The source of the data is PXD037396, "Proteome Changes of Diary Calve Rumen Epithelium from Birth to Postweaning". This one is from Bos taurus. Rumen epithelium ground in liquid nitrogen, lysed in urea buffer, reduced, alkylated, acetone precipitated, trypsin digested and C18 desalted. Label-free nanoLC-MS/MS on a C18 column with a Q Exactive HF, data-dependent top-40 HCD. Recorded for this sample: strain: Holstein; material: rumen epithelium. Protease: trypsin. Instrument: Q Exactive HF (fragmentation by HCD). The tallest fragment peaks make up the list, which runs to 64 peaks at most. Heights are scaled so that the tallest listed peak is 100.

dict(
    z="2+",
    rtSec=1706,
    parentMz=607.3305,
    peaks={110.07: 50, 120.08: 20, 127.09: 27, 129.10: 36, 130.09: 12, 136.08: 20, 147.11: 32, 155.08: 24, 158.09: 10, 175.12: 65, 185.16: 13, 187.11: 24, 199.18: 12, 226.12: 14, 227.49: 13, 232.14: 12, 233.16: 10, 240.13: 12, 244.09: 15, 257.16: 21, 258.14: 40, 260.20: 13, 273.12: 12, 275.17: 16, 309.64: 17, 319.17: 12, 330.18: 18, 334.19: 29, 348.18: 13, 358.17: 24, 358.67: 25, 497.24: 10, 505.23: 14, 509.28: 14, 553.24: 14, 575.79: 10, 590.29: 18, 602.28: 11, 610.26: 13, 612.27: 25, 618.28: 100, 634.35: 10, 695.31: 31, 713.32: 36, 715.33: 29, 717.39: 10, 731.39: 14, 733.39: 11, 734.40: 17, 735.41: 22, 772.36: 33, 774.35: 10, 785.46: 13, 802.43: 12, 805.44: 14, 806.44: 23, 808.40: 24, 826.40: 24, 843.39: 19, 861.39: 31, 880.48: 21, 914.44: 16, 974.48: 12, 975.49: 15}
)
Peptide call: (+26.02)-LGHYDTLIQK, high
Calculated monoisotopic mass: 1212.6503 Da; Error: -3.1 ppm; Bond coverage: 8 of 9; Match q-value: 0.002; Species: Bos taurus
Peak annotations:
- H immonium, 110.07
- y1-H2O, 129.10
- y1-NH3, 130.09
- Y immonium, 136.08
- y1, 147.11
- y2-H2O, 257.16
- y2-NH3, 258.14
- y2, 275.17
- b3, 334.19
- b4, 497.24
- y8++, 509.28
- b5, 612.27
- b6-H2O, 695.31
- b6, 713.32
- b7-H2O, 808.40
- b7, 826.40
- y7, 880.48